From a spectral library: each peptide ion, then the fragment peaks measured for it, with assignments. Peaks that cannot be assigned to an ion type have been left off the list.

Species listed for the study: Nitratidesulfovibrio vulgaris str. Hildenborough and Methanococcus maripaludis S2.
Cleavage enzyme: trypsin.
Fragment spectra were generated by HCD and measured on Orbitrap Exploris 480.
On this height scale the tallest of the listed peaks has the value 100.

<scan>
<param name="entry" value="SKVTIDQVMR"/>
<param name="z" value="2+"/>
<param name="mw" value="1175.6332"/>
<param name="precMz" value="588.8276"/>
<mz_values>104.053 158.093 173.130 175.120 198.124 199.108 201.124 216.135 256.167 287.209 289.133 297.193 306.159 315.204 388.259 398.241 405.228 416.253 501.343 511.324 515.279 529.342 533.289 536.303 545.312 579.822 644.360 648.316 761.401 862.449 943.509 944.498 961.518</mz_values>
<intensity_values>1.3 1.1 1.2 8.1 7.1 2.5 1.6 42.1 9.0 1.9 1.1 11.9 2.7 23.1 1.3 2.6 2.7 4.6 1.0 2.1 1.1 2.6 17.6 1.5 6.1 4.6 1.3 23.4 23.7 100.0 3.3 2.0 87.0</intensity_values>
<annotation>"M immonium" "y1-NH3" "internal VT-CO" "y1" "b2-H2O" "b2-NH3" "internal VT" "b2" "b5-H2O^2" "a3" "y2-NH3" "b3-H2O" "y2" "b3" "a4" "b4-H2O" "y3" "b4" "a5" "b5-H2O" "y4-H2O" "b5" "y4" "y9-H2O^2" "y9^2" "p-H2O^2" "b6" "y5" "y6" "y7" "y8-H2O" "y8-NH3" "y8"</annotation>
</scan>
ID confidence: 0.99

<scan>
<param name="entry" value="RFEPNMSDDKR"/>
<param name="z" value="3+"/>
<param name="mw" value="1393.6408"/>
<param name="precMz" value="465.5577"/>
<mz_values>102.055 104.053 112.087 143.598 152.111 157.109 175.120 209.625 212.104 267.139 286.186 287.152 301.651 303.215 304.178 310.655 322.663 376.176 401.215 405.224 415.212 416.190 418.243 423.189 433.221 459.555 459.881 473.211 481.724 515.259 516.249 530.274 533.270 602.289 603.282 616.322 620.302 626.309 627.296 644.318 733.333 747.364 751.344 775.358 848.360 865.386 977.416 1092.449</mz_values>
<intensity_values>4.1 56.7 2.1 8.2 5.1 1.8 17.3 8.1 13.2 3.7 2.0 1.9 2.8 58.4 13.0 10.9 2.8 7.8 1.7 9.9 5.2 2.8 16.7 1.9 90.5 3.6 19.3 3.0 4.2 3.8 2.5 14.5 33.9 8.8 5.8 11.1 88.0 3.6 7.2 100.0 3.1 7.4 27.8 8.6 4.4 7.0 2.3 3.7</intensity_values>
<annotation>"E immonium" "M immonium" "R-NH3 immonium" "y2-NH3^2" "y2^2" "y1-H2O" "y1" "y3^2" "internal PN" "y4^2" "y2-NH3" "b2-NH3" "y5-H2O^2" "y2" "b2" "y5^2" "b5^2" "y6^2" "y3-NH3" "a3" "b3-H2O" "b3-NH3" "y3" "b7-NH3^2" "b3" "p-H2O^3" "p-NH3^3" "y8-NH3^2" "y8^2" "y4-H2O" "y4-NH3" "b4" "y4" "y5-H2O" "y5-NH3" "a5" "y5" "b5-H2O" "b5-NH3" "b5" "y6-H2O" "a6" "y6" "b6" "y7-NH3" "y7" "b8" "b9"</annotation>
</scan>
ID confidence: 0.99

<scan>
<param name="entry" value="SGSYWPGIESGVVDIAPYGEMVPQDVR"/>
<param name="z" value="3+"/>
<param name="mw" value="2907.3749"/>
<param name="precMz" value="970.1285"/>
<mz_values>104.054 136.076 159.092 169.098 175.120 185.130 201.124 215.105 229.119 232.095 233.130 261.125 268.169 274.189 307.667 318.148 341.148 367.166 377.147 395.158 397.211 447.190 484.240 541.265 553.242 563.227 578.230 581.237 597.301 614.329 645.814 677.298 678.293 681.332 713.397 830.384 836.420 844.439 848.395 973.484 977.440 1030.504 1121.500 1164.595 1193.566 1220.565 1273.610 1290.621 1319.640 1361.659 1434.664 1547.734 1618.777</mz_values>
<intensity_values>2.3 14.2 8.4 3.2 8.1 2.5 5.3 2.7 3.5 3.7 19.9 9.8 2.8 34.0 5.8 8.6 3.4 5.0 10.1 8.7 9.4 22.0 3.8 3.0 19.3 12.5 8.6 31.1 5.7 97.7 42.0 14.1 8.0 10.5 22.0 3.5 4.0 21.5 10.8 12.8 5.5 40.5 5.9 3.9 17.4 8.6 2.7 100.0 4.7 17.5 14.6 2.4 4.6</intensity_values>
<annotation>"M immonium" "Y immonium" "W immonium" "internal AP" "y1" "internal IA" "internal DI-CO" "internal VD" "internal DI" "b3" "internal PY-CO" "internal PY" "internal PGI" "y2" "y5^2" "internal PYG" "internal PQD" "a4" "b4-H2O" "b4" "internal PGIE" "internal PYGE" "internal PGIES" "internal PGIESG" "a5" "b5-H2O" "internal PYGEM" "b5" "y5-NH3" "y5" "y11^2" "internal PYGEMV" "b6" "y12^2" "y6" "b8-H2O" "y15-NH3^2" "y7" "b8" "y8" "b9" "y9" "b11" "y22^2" "y10" "b12" "y11-NH3" "y11" "b13" "y12" "b14" "b15" "b16"</annotation>
</scan>
ID confidence: 0.90

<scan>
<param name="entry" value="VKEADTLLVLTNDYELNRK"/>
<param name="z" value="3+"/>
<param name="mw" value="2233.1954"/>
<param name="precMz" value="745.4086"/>
<mz_values>129.103 136.076 147.113 185.165 187.147 197.129 213.160 215.140 228.172 357.218 411.728 417.164 417.255 435.751 526.261 530.343 543.283 576.788 633.327 644.325 659.387 682.864 712.385 739.405 757.416 788.411 822.451 846.476 870.496 937.481 939.503 969.565 995.021 1004.026 1034.501 1051.518 1068.073 1135.550 1152.568 1248.633 1265.652 1364.714 1477.795</mz_values>
<intensity_values>100.0 10.6 7.5 19.9 6.5 5.2 15.3 10.2 13.8 7.7 6.5 3.9 5.0 5.4 5.4 8.6 4.4 9.3 8.8 9.3 12.2 4.7 13.4 12.2 15.4 6.4 17.0 6.4 23.5 12.8 12.9 15.8 4.3 28.5 4.5 23.9 3.9 7.0 34.4 4.3 28.8 13.5 6.1</intensity_values>
<annotation>"y1-H2O" "Y immonium" "y1" "internal LV-CO" "internal TL-CO" "internal TL-H2O" "internal LV" "internal TL" "b2" "b3" "y6^2" "internal EADT" "y3" "b8^2" "y8^2" "y4" "b5" "y9^2" "y10^2" "b6" "y5" "y11^2" "y18^3" "y12^2" "b7" "b14^2" "y6" "y14^2" "b8" "y7" "y16^2" "b9" "y17-H2O^2" "y17^2" "y8-NH3" "y8" "y18^2" "y9-NH3" "y9" "y10-NH3" "y10" "y11" "y12"</annotation>
</scan>
ID confidence: 0.99

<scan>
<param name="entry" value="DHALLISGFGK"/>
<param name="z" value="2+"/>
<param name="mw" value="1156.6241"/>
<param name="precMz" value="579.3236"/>
<mz_values>101.107 110.072 120.081 129.103 130.087 147.113 157.134 185.129 186.124 201.125 204.135 209.105 225.099 227.176 235.083 253.094 298.214 306.120 324.132 351.205 405.217 408.226 409.223 419.205 437.216 477.251 495.258 521.808 532.291 550.300 570.315 608.342 663.385 703.421 721.426 732.408 750.417 789.431 807.445 816.501 834.512 905.549</mz_values>
<intensity_values>1.9 9.1 12.0 29.3 7.4 11.6 4.3 2.8 6.9 3.0 20.8 3.9 18.9 2.6 7.0 100.0 5.0 11.2 57.9 10.2 1.9 15.1 7.0 5.3 25.0 2.7 34.0 16.7 2.4 19.8 12.1 25.8 8.2 2.2 33.1 2.0 2.0 4.5 3.7 2.3 40.5 59.3</intensity_values>
<annotation>"K immonium" "H immonium" "F immonium" "y1-H2O" "y1-NH3" "y1" "internal AL-CO" "internal AL" "y2-H2O" "internal IS" "y2" "internal HA" "a2" "internal LL" "b2-H2O" "b2" "internal ALL" "b3-H2O" "b3" "y3" "internal ISGF" "y4" "a4" "b4-H2O" "b4" "y5-H2O" "y5" "y10^2" "b5-H2O" "b5" "p-H2O^2" "y6" "b6" "y7-H2O" "y7" "b7-H2O" "b7" "b8-H2O" "b8" "y8-H2O" "y8" "y9"</annotation>
</scan>
ID confidence: 0.99